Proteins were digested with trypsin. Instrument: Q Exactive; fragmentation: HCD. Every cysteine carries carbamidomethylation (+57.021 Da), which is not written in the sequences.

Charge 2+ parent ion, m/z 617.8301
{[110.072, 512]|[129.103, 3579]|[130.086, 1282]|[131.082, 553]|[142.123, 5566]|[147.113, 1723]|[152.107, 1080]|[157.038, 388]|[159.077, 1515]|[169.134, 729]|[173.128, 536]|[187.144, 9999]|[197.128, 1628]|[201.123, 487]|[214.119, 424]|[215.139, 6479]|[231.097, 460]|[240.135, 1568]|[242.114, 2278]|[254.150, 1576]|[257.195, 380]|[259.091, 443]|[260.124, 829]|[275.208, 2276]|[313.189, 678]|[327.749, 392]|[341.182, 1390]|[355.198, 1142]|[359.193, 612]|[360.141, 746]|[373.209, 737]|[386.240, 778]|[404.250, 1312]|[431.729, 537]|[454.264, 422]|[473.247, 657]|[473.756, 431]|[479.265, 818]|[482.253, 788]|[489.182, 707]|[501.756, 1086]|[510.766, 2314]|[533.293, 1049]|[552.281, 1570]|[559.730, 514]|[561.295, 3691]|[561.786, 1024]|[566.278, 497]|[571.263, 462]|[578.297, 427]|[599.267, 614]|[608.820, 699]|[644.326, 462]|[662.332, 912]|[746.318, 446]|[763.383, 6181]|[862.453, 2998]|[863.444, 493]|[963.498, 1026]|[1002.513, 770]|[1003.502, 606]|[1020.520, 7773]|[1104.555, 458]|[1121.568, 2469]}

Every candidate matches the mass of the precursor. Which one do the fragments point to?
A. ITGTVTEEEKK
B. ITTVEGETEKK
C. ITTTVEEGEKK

A (ITGTVTEEEKK). b and y ions matched: 15 for A, 8 for B and 8 for C.

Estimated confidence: 0.99
Matched peaks: {"129.103": "y1-H2O+", "130.086": "y1-NH3+", "131.082": "internal TG-CO", "147.113": "y1+", "159.077": "internal TG", "173.128": "internal TV-CO", "187.144": "a2+", "197.128": "b2-H2O+", "201.123": "internal TV", "215.139": "b2+", "231.097": "internal TE", "242.114": "internal TGT-H2O", "254.150": "b3-H2O+", "257.195": "y2-H2O+", "259.091": "internal EE", "260.124": "internal TGT", "275.208": "y2+", "355.198": "b4-H2O+", "359.193": "internal TGTV", "360.141": "internal TEE", "373.209": "b4+", "386.240": "y3-H2O+", "404.250": "y3+", "431.729": "y7++", "454.264": "b5-H2O+", "473.247": "y8-H2O++", "482.253": "y8++", "489.182": "internal TEEE", "501.756": "y9-H2O++", "510.766": "y9++", "533.293": "y4+", "552.281": "y10-H2O++", "608.820": "precursor-H2O++", "644.326": "y5-H2O+", "662.332": "y5+", "763.383": "y6+", "862.453": "y7+", "963.498": "y8+", "1002.513": "y9-H2O+", "1003.502": "y9-NH3+", "1020.520": "y9+", "1121.568": "y10+"}